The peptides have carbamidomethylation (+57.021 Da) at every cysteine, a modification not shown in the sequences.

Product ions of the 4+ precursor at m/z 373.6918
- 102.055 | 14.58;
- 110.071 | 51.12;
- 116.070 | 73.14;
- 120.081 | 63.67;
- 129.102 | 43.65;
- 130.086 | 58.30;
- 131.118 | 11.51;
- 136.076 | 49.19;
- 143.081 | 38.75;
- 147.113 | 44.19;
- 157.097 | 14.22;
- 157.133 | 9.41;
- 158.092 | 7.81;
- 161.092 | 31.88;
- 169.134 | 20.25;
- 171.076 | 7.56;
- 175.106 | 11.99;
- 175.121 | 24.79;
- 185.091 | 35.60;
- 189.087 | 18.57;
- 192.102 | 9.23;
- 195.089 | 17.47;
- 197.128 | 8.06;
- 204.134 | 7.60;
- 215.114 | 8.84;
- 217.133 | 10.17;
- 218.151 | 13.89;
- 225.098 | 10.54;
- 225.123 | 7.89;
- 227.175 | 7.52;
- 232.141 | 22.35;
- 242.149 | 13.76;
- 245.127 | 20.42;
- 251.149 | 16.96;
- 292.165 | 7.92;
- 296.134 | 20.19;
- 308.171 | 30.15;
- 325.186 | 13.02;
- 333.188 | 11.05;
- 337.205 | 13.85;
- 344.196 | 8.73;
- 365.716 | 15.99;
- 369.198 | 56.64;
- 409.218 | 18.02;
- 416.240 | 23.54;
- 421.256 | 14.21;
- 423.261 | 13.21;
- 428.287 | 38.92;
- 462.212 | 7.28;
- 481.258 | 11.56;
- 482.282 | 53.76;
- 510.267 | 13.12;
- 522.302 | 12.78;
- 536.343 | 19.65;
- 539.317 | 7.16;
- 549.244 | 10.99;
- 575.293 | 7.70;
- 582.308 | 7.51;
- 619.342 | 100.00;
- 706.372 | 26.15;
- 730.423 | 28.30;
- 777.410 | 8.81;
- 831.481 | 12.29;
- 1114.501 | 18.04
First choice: FPVQENASHLHGR, probability 99%
Error: +0.2 ppm
Explained intensity: 39%
Cleavages seen: 9 of 12
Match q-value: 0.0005
Interpreted peaks:
- 102.055 | 14.58 "imm. E";
- 110.071 | 51.12 "imm. H";
- 116.070 | 73.14 "n/a";
- 120.081 | 63.67 "imm. F";
- 129.102 | 43.65 "n/a";
- 130.086 | 58.30 "n/a";
- 131.118 | 11.51 "n/a";
- 136.076 | 49.19 "n/a";
- 143.081 | 38.75 "n/a";
- 147.113 | 44.19 "n/a";
- 157.097 | 14.22 "n/a";
- 157.133 | 9.41 "n/a";
- 158.092 | 7.81 "y1-NH3";
- 161.092 | 31.88 "n/a";
- 169.134 | 20.25 "n/a";
- 171.076 | 7.56 "n/a";
- 175.106 | 11.99 "n/a";
- 175.121 | 24.79 "y1";
- 185.091 | 35.60 "n/a";
- 189.087 | 18.57 "n/a";
- 192.102 | 9.23 "n/a";
- 195.089 | 17.47 "n/a";
- 197.128 | 8.06 "n/a";
- 204.134 | 7.60 "n/a";
- 215.114 | 8.84 "y2-NH3";
- 217.133 | 10.17 "a2";
- 218.151 | 13.89 "n/a";
- 225.098 | 10.54 "n/a";
- 225.123 | 7.89 "n/a";
- 227.175 | 7.52 "n/a";
- 232.141 | 22.35 "y2";
- 242.149 | 13.76 "n/a";
- 245.127 | 20.42 "b2";
- 251.149 | 16.96 "n/a";
- 292.165 | 7.92 "n/a";
- 296.134 | 20.19 "internal ASH";
- 308.171 | 30.15 "internal LHG";
- 325.186 | 13.02 "internal PVQ";
- 333.188 | 11.05 "n/a";
- 337.205 | 13.85 "n/a";
- 344.196 | 8.73 "b3";
- 365.716 | 15.99 "n/a";
- 369.198 | 56.64 "y3";
- 409.218 | 18.02 "internal ASHL";
- 416.240 | 23.54 "n/a";
- 421.256 | 14.21 "n/a";
- 423.261 | 13.21 "n/a";
- 428.287 | 38.92 "n/a";
- 462.212 | 7.28 "n/a";
- 481.258 | 11.56 "n/a";
- 482.282 | 53.76 "y4";
- 510.267 | 13.12 "n/a";
- 522.302 | 12.78 "n/a";
- 536.343 | 19.65 "n/a";
- 539.317 | 7.16 "n/a";
- 549.244 | 10.99 "n/a";
- 575.293 | 7.70 "n/a";
- 582.308 | 7.51 "n/a";
- 619.342 | 100.00 "y5";
- 706.372 | 26.15 "y6";
- 730.423 | 28.30 "n/a";
- 777.410 | 8.81 "y7";
- 831.481 | 12.29 "n/a";
- 1114.501 | 18.04 "n/a"

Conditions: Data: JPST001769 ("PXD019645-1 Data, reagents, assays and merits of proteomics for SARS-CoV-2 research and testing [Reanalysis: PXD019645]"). Cleavage enzyme: trypsin. The peptides were measured on Orbitrap Fusion Lumos.